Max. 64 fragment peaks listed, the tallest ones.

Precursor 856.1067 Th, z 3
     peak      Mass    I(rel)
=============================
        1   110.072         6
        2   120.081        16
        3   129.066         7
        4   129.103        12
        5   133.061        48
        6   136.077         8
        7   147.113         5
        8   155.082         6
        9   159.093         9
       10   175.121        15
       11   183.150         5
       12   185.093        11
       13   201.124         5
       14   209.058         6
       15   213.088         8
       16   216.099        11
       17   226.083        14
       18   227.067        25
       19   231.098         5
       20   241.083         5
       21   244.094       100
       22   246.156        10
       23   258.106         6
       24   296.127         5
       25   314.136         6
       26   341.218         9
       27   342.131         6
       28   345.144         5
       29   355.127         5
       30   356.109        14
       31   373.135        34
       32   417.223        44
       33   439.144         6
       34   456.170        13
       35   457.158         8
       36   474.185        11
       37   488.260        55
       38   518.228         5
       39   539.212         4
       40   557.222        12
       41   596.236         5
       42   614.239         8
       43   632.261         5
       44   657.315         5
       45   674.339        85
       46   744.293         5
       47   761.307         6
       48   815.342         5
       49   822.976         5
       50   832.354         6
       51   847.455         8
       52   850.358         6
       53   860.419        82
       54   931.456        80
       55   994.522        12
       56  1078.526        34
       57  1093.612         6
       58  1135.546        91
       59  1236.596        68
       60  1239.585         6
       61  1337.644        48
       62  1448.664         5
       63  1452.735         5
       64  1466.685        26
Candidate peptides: {"LGPGMMISVDLSSGQVFENTEVKK": "low, 60%"}
Peak assignments:
120.081: imm F
129.103: y1-18
147.113: y1
674.339: y12-18^2
847.455: y7
994.522: y8
1452.735: y13

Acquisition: The protease here was trypsin. Dissociation method: HCD.